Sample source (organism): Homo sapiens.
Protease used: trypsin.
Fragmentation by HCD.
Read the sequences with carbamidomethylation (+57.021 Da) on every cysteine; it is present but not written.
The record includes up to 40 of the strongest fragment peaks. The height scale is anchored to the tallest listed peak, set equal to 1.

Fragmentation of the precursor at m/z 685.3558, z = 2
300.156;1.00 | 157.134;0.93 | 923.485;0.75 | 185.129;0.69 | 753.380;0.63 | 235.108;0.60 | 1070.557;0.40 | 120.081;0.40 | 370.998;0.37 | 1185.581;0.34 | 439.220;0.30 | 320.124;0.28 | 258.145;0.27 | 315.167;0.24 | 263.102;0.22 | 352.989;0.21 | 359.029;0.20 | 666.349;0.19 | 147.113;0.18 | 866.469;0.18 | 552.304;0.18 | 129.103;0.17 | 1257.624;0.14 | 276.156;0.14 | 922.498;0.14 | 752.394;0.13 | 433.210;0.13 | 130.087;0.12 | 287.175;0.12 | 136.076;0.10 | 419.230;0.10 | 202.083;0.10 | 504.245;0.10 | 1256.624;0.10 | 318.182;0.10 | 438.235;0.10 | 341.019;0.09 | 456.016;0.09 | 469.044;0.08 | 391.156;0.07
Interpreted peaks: 147.113 [y1]; 276.156 [y2]; 439.220 [y3]; 552.304 [y4]; 666.349 [y5]; 753.380 [y6]; 866.469 [y7]; 923.485 [y8]; 1070.557 [y9]; 1185.581 [y10]; 1256.624 [y11]; 185.129 [b2]; 300.156 [b3]; 504.245 [b5]; 129.103 [y1-H2O]; 130.087 [y1-NH3]; 258.145 [y2-H2O]; 157.134 [a2]; 202.083 [internal SN]; 235.108 [internal DF-CO]; 263.102 [internal DF]; 315.167 [internal LSN]; 318.182 [internal FGL]; 320.124 [internal DFG]; 433.210 [internal DFGL]; 120.081 [imm(F)]; 136.076 [imm(Y)]; 1257.624 [y11 13C]
Sequence: IADFGLSNLYQ(+0.98)K
Match probability: 99%
Mods: deamidation on Q11
Chemical formula: C63H96N14O20
Monoisotopic mass: 1368.6925 Da
Intensity explained: 84%
Protein match: NUAK family SNF1-like kinase 1 (NUAK1, O60285)
Location: 194-205
Protein's organism: Homo sapiens
Order not shown by the fragments: none